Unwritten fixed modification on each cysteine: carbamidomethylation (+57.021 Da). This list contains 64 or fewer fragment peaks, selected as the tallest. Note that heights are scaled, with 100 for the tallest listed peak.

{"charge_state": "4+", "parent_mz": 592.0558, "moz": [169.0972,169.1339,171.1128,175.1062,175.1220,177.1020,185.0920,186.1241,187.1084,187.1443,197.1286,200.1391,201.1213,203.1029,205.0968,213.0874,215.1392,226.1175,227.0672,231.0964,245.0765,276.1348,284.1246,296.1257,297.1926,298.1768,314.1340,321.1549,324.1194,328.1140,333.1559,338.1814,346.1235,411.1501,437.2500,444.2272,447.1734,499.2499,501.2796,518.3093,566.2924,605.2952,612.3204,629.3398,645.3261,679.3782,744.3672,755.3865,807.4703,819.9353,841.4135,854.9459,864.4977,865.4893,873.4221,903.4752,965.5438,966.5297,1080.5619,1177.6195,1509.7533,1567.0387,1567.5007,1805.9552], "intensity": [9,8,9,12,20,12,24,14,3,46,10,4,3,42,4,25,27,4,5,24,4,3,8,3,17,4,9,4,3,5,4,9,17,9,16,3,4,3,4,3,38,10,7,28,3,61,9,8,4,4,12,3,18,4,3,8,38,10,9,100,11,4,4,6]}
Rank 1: ITTEDPAKGFQPDTGKLEVYR (prob. 99%)
Monoisotopic mass: 2364.1961 Da | Bond coverage: 14 of 20 | Measured neutral mass: 2364.194 Da | Stretches of unproven order: I1-T2, T3-D5, A7-K8, G9-Q11
Fragment assignments: 169.0972 -> int. PA; 175.1062 -> int. TT-CO; 175.1220 -> y1; 177.1020 -> int. GF-CO; 185.0920 -> int. DP-CO; 186.1241 -> int. KG; 187.1443 -> a2; 197.1286 -> b2-H2O; 200.1391 -> int. AK; 203.1029 -> int. TT; 205.0968 -> int. GF; 213.0874 -> int. DP; 215.1392 -> b2; 226.1175 -> int. QP; 227.0672 -> int. ED-H2O; 231.0964 -> int. TE; 245.0765 -> int. ED; 276.1348 -> int. FQ; 284.1246 -> int. DPA; 296.1257 -> int. PDT-H2O; 297.1926 -> int. PAK; 298.1768 -> b3-H2O; 314.1340 -> int. PDT; 321.1549 -> y2-NH3; 328.1140 -> int. TED-H2O; 333.1559 -> int. GFQ; 338.1814 -> y2; 346.1235 -> int. TED; 437.2500 -> y3; 447.1734 -> int. TTED; 499.2499 -> int. PDTGK; 501.2796 -> int. PAKGF; 566.2924 -> y4; 629.3398 -> int. PAKGFQ; 679.3782 -> y5; 755.3865 -> y13^2; 807.4703 -> y6; 854.9459 -> y15^2; 864.4977 -> y7; 903.4752 -> y16^2; 965.5438 -> y8; 1080.5619 -> y9; 1177.6195 -> y10; 1509.7533 -> y13; 1805.9552 -> y16

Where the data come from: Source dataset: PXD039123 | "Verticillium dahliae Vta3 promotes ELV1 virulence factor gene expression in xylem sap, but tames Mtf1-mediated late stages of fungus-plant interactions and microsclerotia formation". Source organism: Verticillium dahliae JR2. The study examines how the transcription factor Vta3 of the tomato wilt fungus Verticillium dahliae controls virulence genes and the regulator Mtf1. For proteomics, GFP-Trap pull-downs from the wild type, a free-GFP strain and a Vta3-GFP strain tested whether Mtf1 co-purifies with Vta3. Proteins were digested with trypsin. Mass spectrometer used: Q Exactive HF. Where isotope peaks gave a fragment's charge, it was converted to its singly charged m/z.